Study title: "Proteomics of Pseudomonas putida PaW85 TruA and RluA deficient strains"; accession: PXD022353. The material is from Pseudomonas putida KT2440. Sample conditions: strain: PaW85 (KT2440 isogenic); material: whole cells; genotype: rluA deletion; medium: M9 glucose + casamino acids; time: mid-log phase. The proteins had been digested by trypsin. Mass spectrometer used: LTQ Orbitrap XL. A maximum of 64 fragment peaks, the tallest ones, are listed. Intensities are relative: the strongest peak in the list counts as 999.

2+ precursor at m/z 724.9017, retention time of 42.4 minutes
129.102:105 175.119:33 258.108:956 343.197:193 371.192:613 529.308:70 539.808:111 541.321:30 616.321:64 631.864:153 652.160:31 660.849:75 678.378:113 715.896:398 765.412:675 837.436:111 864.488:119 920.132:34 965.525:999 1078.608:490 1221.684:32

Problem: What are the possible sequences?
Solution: ADALITVSHHTRK
Match probability: 99%

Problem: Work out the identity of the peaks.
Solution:
| m/z | ion |
|---|---|
| 541.321 | y4 |
| 678.378 | y5 |
| 765.412 | y6 |
| 965.525 | y8 |
| 1078.608 | y9 |
| 539.808 | y9++ |
| 631.864 | y11++ |
| 258.108 | b3 |
| 371.192 | b4 |
| 129.102 | y1-H2O |
| 343.197 | a4 |
| 715.896 | prec-H2O++ |

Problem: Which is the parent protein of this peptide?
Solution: Glycosyl transferase WbpY (wbpY, Q88LX6), residues 145 to 157.

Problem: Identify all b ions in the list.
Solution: b3 and b4.

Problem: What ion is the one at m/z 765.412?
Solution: The peak at m/z 765.412 belongs to y6, i.e. the last 6 residues (SHHTRK), charge 1+.